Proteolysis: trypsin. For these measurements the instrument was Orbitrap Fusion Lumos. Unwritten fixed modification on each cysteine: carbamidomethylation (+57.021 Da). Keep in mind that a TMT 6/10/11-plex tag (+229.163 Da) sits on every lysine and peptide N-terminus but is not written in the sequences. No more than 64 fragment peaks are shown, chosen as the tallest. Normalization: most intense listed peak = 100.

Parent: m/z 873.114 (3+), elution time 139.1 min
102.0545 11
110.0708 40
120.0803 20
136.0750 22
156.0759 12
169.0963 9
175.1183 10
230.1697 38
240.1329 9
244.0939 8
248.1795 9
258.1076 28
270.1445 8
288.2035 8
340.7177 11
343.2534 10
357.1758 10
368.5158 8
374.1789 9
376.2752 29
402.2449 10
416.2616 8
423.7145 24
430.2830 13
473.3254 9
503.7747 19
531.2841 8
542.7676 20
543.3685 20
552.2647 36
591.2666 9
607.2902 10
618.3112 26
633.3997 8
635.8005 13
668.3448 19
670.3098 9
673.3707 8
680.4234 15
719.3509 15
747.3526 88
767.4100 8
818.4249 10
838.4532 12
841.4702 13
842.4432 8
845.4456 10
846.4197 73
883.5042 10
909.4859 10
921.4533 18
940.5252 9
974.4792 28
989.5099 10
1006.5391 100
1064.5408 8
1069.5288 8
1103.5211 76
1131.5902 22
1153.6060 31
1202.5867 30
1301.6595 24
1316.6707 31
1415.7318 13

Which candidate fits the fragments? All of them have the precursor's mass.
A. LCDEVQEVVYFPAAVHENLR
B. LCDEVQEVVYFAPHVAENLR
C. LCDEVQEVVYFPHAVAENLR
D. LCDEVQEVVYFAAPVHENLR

Answer: A
How many b and y ions match? 21 for A, 18 for B, 18 for C and 19 for D.

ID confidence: 99%
Peak assignments:
102.0545  imm(E)
110.0708  imm(H)
120.0803  imm(F)
136.0750  imm(Y)
169.0963  internal PA
175.1183  y1
230.1697  cleaved tag
240.1329  internal PAA
244.0939  internal EN
258.1076  internal QE
288.2035  y2
343.2534  b1
357.1758  internal EVQ
402.2449  y3
503.7747  y9++
531.2841  y4
618.3112  b3
668.3448  y5
747.3526  b4
767.4100  y6
818.4249  a5
838.4532  y7
846.4197  b5
909.4859  y8
974.4792  b6
989.5099  y9-NH3
1006.5391  y9
1103.5211  b7
1153.6060  y10
1202.5867  b8
1301.6595  b9
1316.6707  y11
1415.7318  y12